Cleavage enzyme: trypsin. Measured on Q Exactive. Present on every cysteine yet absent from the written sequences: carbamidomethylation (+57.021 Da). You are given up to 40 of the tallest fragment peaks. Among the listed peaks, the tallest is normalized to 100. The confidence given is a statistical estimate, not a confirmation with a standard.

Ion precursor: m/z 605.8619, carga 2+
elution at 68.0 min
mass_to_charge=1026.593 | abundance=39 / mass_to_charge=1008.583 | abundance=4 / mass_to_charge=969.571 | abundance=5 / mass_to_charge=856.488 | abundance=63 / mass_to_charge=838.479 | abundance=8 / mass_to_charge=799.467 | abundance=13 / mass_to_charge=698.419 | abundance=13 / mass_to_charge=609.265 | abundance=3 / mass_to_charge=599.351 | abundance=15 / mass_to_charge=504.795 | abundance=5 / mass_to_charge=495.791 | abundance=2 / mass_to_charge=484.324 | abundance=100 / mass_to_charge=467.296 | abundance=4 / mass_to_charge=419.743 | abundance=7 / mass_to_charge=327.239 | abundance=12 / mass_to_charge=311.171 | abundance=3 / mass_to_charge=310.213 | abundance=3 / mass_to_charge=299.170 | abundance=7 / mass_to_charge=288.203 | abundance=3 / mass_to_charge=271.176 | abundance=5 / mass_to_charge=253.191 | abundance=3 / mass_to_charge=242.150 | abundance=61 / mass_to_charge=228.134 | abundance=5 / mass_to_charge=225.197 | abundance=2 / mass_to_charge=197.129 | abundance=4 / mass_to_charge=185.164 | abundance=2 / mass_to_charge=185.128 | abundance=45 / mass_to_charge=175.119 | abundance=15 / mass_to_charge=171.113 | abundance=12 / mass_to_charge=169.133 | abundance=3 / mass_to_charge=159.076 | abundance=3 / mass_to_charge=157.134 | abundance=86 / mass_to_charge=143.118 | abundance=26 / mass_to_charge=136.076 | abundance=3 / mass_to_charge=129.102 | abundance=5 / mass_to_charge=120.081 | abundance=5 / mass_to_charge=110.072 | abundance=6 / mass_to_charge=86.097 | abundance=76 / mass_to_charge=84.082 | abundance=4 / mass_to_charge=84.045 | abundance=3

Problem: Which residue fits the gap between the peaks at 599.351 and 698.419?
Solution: They sit 99.068 apart, and that matches valine (V) (residue mass 99.068).

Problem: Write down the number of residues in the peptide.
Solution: It contains 12 residues.

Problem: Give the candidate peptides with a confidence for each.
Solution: AIGLGTVDPVLR (99%)

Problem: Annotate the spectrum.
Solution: {"immonium L/I": 86.097, "IG-CO internal": 143.118, "a2": 157.134, "GT internal": 159.076, "PV-CO internal": 169.133, "IG internal": 171.113, "y1": 175.119, "b2": 185.128, "PV internal": 197.129, "GLG internal": 228.134, "b3": 242.150, "y2-NH3": 271.176, "y2": 288.203, "PVL internal": 310.213, "y8-H2O++": 419.743, "y4-NH3": 467.296, "y4": 484.324, "y10-H2O++": 504.795, "y5": 599.351, "y6": 698.419, "y7": 799.467, "y8-H2O": 838.479, "y8": 856.488, "y9": 969.571, "y10-H2O": 1008.583, "y10": 1026.593}

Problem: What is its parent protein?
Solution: GDP-4-dehydro-6-deoxy-D-mannose reductase (rmd, Q1D1J5), residues 188 to 199.

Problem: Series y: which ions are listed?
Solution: y1, y2, y4, y5, y6, y7, y8, y9 and y10.

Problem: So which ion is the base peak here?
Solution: Peak at m/z 484.324, assigned y4: the last 4 residues (PVLR), charge 1+.